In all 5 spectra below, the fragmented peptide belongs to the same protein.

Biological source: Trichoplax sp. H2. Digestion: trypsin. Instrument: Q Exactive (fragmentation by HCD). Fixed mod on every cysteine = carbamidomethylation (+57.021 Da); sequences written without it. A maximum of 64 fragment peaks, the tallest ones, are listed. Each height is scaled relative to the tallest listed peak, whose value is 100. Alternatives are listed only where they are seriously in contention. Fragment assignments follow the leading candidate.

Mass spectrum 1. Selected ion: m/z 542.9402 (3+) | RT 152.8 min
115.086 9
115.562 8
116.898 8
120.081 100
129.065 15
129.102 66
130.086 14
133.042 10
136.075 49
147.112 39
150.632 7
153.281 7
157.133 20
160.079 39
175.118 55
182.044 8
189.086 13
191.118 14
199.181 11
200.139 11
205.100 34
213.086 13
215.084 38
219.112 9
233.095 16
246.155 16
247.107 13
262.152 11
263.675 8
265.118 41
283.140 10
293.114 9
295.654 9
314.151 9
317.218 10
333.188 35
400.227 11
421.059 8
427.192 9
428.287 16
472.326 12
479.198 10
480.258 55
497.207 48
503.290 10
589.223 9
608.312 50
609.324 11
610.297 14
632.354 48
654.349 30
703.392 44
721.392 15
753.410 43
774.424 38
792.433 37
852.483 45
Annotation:
* 175.118 = y1 +R
* 246.155 = y2 +A
* 472.326 = y4 +LL
* 632.354 = y5 +C
* 703.392 = y6 +A
* 774.424 = y7 +A
* 497.207 = b5
* 610.297 = b6 +I
* 427.192 = b8 2+ +NE
* 479.198 = b5-H2O
* 133.042 = immonium C(cam)
Top candidate: HGSTNINEAACLLAR
Estimated probability: 99%
Probable co-eluting peptide: EYALQFASR (2+, m/z 542.77): y2 262.152, b2 293.114, y3 333.188, y4 480.258, y5 608.312, y6 721.392, y7 792.433

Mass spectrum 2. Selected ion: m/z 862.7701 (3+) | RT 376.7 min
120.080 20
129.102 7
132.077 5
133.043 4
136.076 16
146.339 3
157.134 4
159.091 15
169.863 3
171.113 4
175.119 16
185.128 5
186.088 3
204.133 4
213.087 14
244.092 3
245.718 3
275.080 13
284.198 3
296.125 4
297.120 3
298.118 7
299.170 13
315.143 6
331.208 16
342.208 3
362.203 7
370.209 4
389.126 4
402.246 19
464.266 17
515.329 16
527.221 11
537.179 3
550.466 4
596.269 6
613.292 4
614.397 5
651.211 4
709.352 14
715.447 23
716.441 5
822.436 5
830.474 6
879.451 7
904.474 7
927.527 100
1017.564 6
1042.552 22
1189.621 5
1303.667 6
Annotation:
* 175.119 = y1 +R
* 331.208 = y3 +GV
* 402.246 = y4 +A
* 515.329 = y5 +L
* 614.397 = y6 +V
* 715.447 = y7 +T
* 830.474 = y8 +D
* 927.527 = y9 +P
* 464.266 = y9 2+
* 1042.552 = y10 +D
* 1189.621 = y11 +F
* 1303.667 = y12 +N
* 185.128 = b2 +LA
* 299.170 = b3 +N
* 370.209 = b4 +A
* 613.292 = b7 +GAD
* 596.269 = b7-NH3
* 709.352 = b8-NH3
* 822.436 = b9-NH3
* 879.451 = b10-NH3
* 157.134 = a2
* 171.113 = IG internal
* 186.088 = AN internal
* 213.087 = DP internal
* 244.092 = GAD internal
* 275.080 = NC internal
* 284.198 = IIG internal
* 389.126 = NCN internal
* 537.179 = CNFD internal
* 120.080 = immonium F
* 133.043 = immonium C(cam)
Top candidate: LANAGADIIGINCNFDPDTVLAGVR
Estimated probability: 99%

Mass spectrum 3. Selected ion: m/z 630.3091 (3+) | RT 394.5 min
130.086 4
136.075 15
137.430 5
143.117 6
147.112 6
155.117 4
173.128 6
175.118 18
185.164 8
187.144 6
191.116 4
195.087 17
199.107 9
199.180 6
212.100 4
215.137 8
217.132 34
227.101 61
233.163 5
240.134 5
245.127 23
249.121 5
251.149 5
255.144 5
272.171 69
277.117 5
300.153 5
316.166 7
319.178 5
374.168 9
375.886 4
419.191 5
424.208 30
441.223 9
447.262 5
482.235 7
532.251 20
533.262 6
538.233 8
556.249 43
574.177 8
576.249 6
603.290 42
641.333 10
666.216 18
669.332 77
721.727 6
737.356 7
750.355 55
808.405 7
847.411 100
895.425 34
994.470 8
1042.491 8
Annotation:
* 175.118 = y1 +R
* 272.171 = y2 +P
* 532.251 = y4 +ME
* 603.290 = y5 +A
* 750.355 = y6 +F
* 847.411 = y7 +P
* 424.208 = y7 2+
* 994.470 = y8 +F
* 195.087 = b2 +HG
* 441.223 = b4 +FV
* 556.249 = b5 +D
* 669.332 = b6 +I
* 895.425 = b8 +PE
* 1042.491 = b9 +F
* 255.144 = y2-NH3
* 538.233 = b5-H2O
* 641.333 = a6
* 199.107 = PE-CO internal
* 217.132 = FP-CO internal
* 227.101 = PE internal
* 245.127 = FP internal
* 249.121 = EF-CO internal
* 277.117 = EF internal
* 316.166 = PFA internal
* 374.168 = PEF internal
* 419.191 = GFVD internal
* 576.249 = PFAME internal
Top candidate: HGFVDIPEFPFAMEPR
Estimated probability: 99%

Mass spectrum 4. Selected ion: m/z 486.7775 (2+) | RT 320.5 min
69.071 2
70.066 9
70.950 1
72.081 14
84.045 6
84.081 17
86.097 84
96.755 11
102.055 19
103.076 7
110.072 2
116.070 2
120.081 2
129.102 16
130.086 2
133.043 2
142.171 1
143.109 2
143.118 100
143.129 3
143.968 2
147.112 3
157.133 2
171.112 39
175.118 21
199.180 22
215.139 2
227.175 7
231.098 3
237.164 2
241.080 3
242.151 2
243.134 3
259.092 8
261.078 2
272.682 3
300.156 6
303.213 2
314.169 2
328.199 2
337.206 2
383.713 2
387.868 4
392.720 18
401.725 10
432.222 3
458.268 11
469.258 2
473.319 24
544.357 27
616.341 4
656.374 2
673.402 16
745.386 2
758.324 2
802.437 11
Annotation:
* 175.118 = y1 +R
* 303.213 = y2 +K
* 473.319 = y4 +GL
* 237.164 = y4 2+
* 544.357 = y5 +A
* 272.682 = y5 2+
* 673.402 = y6 +E
* 337.206 = y6 2+
* 802.437 = y7 +E
* 401.725 = y7 2+
* 458.268 = y8 2+ +L
* 171.112 = b2 +GL
* 300.156 = b3 +E
* 656.374 = y6-NH3
* 328.199 = y6-H2O 2+
* 392.720 = y7-H2O 2+
* 143.118 = a2
* 215.139 = LE-CO internal
* 231.098 = EE-CO internal
* 241.080 = EE-H2O internal
* 242.151 = AGL internal
* 243.134 = LE internal
* 259.092 = EE internal
* 84.045 = immonium E-H2O
* 84.081 = immonium K-NH3
* 86.097 = immonium L/I
* 102.055 = immonium E
Top candidate: GLEEAGLKR
Estimated probability: 99%

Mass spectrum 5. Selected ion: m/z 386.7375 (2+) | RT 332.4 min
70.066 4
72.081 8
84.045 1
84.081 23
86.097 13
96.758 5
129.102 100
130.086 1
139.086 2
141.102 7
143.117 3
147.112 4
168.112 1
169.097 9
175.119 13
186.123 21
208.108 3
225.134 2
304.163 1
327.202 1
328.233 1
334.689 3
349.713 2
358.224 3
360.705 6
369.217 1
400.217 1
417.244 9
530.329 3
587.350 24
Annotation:
* 175.119 = y1 +R
* 304.163 = y2 +E
* 417.244 = y3 +L
* 530.329 = y4 +I
* 587.350 = y5 +G
* 358.224 = y6 2+ +K
* 186.123 = b2 +GK
* 400.217 = y3-NH3
* 349.713 = y6-NH3 2+
* 168.112 = b2-H2O
* 169.097 = b2-NH3
* 225.134 = b3-H2O
* 84.045 = immonium E-H2O
* 84.081 = immonium K-NH3
* 86.097 = immonium L/I
Top candidate: GKGILER
Estimated probability: 99%

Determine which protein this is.
Hcy-binding domain-containing protein (TRIADDRAFT_63717, B3RR63, Trichoplax adhaerens).

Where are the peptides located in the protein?
GKGILER (2-8), HGSTNINEAACLLAR (84-98), LANAGADIIGINCNFDPDTVLAGVR (195-219), GLEEAGLKR (224-232), HGFVDIPEFPFAMEPR (249-264).

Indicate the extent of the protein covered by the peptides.
A total of 72 of 368 residues (20%).